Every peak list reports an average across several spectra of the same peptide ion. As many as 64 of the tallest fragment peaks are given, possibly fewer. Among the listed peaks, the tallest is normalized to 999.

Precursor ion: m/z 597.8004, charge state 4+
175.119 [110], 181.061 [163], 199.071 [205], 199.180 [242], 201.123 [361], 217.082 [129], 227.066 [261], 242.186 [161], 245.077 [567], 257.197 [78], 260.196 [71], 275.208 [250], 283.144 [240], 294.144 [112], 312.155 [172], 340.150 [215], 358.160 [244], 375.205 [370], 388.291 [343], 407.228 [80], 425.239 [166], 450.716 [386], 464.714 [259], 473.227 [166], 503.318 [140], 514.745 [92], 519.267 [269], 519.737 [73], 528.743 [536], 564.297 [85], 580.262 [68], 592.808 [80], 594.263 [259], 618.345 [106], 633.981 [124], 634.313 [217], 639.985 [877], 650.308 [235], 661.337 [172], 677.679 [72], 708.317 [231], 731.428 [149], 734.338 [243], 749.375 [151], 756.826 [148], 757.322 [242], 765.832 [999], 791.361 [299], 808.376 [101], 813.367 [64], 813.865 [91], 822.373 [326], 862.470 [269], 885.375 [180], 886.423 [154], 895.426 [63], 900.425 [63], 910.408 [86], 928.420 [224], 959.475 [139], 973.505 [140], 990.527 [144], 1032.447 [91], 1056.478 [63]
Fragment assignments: y2 +KK = 275.21; y3 +L = 388.29; y4 +D = 503.32; y5 +D = 618.35; y6 +L = 731.43; y7 +M = 862.47; y8 +Q = 990.53; y9(2+) +H = 564.30; y10(2+) +G = 592.81; y11(2+) +H = 661.34; y16(2+) = 959.48; y16(3+) = 639.99; y17(3+) +I = 677.68; b2 +ED = 245.08; b3 +L = 358.16; y2-H2O = 257.20; y8-NH3 = 973.51; b2-H2O = 227.07; b3-H2O = 340.15; a2 = 217.08; int(PMRPDH) = 734.34
Match: EDLIPMRPDHGHQMLDDLKK
Probability correct: 0.99
Lower-ranked matches: none
PTMs: none
Elemental formula: C102H166N30O32S2
Calculated monoisotopic mass: 2387.1726 Da
Intensity explained: 35%
Organism: Escherichia coli
Order not fixed by the main ion series: E1-D2, P5-D9

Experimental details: The sample originates from Escherichia coli. Fragmentation: HCD.